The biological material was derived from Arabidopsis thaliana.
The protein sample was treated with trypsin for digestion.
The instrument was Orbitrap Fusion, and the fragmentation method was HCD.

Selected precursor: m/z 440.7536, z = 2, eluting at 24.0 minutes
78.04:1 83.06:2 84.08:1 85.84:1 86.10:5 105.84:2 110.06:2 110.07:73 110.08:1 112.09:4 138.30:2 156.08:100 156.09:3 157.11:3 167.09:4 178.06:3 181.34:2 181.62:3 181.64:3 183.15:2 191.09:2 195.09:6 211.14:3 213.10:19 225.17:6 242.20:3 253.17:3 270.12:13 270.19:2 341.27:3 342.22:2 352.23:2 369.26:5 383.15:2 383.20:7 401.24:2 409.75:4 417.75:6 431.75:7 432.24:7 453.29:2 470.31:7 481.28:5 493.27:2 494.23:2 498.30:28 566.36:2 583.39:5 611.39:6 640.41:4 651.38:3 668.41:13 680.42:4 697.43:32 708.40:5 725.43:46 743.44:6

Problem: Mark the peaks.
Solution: y1+ +H = 156.08; y2+ +G = 213.10; y3+ +G = 270.12; y4+ +L = 383.20; b2+ +RI = 270.19; b3+ +V = 369.26; b4+ +E = 498.30; b5+ +L = 611.39; b6+ +G = 668.41; b7+ +G = 725.43; y2-H2O+ = 195.09; y5-H2O+ = 494.23; b2-NH3+ = 253.17; b3-NH3+ = 352.23; b4-NH3+ = 481.28; b6-NH3+ = 651.38; b7-NH3+ = 708.40; a2+ = 242.20; a3+ = 341.27; a4+ = 470.31; a5+ = 583.39; a6+ = 640.41; a7+ = 697.43; parent-H2O++ = 431.75; parent-NH3++ = 432.24; Imm-L/I = 86.10; Imm-H = 110.07; Imm-R-NH3 = 112.09

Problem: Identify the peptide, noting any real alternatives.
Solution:
- RIVELGGH - 99%

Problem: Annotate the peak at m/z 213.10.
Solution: m/z 213.10 corresponds to y2+, i.e. the last 2 residues (GH), charge 1+.

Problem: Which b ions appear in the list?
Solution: b2, b3, b4, b5, b6 and b7.

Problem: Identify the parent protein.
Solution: (thale cress) hypothetical protein (At3g18790, A0A384KQ28), residues 91 to 98; it is shared, with other genes numbering 1.

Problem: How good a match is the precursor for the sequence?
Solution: The error is 0.0 ppm relative to the theoretical m/z of 440.7536.